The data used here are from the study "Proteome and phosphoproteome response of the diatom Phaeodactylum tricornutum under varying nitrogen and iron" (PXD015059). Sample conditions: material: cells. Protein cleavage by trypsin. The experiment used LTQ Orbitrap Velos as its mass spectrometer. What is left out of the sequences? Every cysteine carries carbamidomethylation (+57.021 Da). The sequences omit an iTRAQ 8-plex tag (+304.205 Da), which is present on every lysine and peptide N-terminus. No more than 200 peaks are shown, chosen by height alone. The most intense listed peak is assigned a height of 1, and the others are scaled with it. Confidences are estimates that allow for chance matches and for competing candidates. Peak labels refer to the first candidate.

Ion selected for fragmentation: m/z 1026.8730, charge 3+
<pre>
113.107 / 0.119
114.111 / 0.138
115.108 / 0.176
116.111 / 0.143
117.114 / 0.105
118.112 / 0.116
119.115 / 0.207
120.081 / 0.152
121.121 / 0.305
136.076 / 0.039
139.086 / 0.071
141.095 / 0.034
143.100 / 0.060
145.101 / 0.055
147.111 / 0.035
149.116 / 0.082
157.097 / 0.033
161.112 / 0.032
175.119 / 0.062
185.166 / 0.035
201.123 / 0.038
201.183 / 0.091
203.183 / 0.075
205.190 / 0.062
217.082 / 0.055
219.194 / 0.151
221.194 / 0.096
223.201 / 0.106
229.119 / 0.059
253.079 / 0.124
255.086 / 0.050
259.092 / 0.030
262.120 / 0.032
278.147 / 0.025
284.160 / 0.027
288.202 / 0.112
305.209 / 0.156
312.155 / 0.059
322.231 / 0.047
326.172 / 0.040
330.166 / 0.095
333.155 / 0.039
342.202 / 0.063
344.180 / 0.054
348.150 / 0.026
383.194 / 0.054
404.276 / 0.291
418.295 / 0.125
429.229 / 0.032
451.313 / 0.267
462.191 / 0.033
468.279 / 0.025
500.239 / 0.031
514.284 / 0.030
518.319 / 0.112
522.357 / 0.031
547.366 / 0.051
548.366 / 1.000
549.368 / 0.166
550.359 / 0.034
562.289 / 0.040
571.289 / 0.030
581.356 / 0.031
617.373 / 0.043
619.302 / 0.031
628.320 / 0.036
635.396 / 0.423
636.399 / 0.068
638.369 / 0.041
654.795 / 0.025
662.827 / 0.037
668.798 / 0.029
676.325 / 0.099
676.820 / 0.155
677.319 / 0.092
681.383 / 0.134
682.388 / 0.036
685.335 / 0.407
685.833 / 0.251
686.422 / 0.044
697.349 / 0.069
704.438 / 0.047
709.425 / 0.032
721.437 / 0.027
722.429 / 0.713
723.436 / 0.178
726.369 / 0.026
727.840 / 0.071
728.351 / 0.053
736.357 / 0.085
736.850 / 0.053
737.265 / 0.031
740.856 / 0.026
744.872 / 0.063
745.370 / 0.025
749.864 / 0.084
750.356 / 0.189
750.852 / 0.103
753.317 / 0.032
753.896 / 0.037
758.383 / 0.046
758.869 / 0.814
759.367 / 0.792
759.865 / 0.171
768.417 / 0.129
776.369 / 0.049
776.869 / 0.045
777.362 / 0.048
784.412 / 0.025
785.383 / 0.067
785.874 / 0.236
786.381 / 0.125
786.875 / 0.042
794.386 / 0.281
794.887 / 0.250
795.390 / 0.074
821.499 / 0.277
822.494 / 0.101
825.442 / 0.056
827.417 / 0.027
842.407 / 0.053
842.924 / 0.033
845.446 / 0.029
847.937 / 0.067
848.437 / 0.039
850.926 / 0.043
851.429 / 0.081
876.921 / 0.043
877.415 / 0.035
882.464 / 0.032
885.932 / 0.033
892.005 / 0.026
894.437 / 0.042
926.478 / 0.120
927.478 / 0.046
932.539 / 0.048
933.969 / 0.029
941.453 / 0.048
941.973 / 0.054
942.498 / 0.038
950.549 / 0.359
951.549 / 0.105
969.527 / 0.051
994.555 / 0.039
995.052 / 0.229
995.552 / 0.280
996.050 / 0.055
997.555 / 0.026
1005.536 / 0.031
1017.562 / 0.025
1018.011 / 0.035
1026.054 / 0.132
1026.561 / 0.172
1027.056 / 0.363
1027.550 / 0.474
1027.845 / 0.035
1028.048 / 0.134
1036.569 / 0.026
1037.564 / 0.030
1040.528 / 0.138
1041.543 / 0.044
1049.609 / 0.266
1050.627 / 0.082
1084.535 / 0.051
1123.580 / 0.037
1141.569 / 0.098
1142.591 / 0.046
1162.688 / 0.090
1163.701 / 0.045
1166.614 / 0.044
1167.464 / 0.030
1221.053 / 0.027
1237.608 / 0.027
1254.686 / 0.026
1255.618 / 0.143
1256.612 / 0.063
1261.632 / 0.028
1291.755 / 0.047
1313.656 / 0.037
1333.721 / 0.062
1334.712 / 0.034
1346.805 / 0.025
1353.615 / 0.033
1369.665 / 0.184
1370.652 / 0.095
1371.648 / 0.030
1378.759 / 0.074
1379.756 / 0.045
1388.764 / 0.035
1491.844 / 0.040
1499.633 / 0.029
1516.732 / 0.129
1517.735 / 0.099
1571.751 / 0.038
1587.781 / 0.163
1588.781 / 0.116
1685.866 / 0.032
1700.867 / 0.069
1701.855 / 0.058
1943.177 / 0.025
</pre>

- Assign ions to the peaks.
  113.107  reporter ion
114.111  reporter ion
115.108  reporter ion
116.111  reporter ion
117.114  reporter ion
118.112  reporter ion
119.115  reporter ion
121.121  reporter ion
136.076  imm(Y)
201.123  internal LS
217.082  internal SE
229.119  internal VE
305.209  cleaved tag
312.155  internal LSE-H2O
330.166  internal LSE
333.155  internal NFA
342.202  internal ELV
404.276  b1
429.229  internal SELV
451.313  y1
518.319  b2
548.366  y2
549.368  y2 13C
635.396  y3
636.399  y3 13C
681.383  b3
682.388  b3 13C
704.438  y4-H2O
722.429  y4
723.436  y4 13C
768.417  b4
821.499  y5
825.442  b5
926.478  b6
927.478  b6 13C
932.539  y6-H2O
950.549  y6
951.549  y6 13C
969.527  y15++
1040.528  b7
1049.609  y7
1123.580  b8-H2O
1141.569  b8
1162.688  y8
1163.701  y8 13C
1237.608  b9-H2O
1255.618  b9
1256.612  b9 13C
1291.755  y9
1369.665  b10
1378.759  y10
1379.756  y10 13C
1491.844  y11
1516.732  b11
1517.735  b11 13C
1587.781  b12
1588.781  b12 13C
1700.867  b13

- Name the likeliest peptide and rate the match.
  VNYSGTNTNNFALSELVEVSSPK, probability 99%

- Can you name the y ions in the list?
  y1, y2, y3, y4, y5, y6, y7, y8, y9, y10, y11 and y15.

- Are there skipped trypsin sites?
  There are none.

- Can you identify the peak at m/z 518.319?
  mz=518.319; ion=b2; description=the first 2 residues (VN), charge 1+

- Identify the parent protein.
  Photosystem I reaction center subunit IV (psaE, A0T0F3), residues 43 to 65.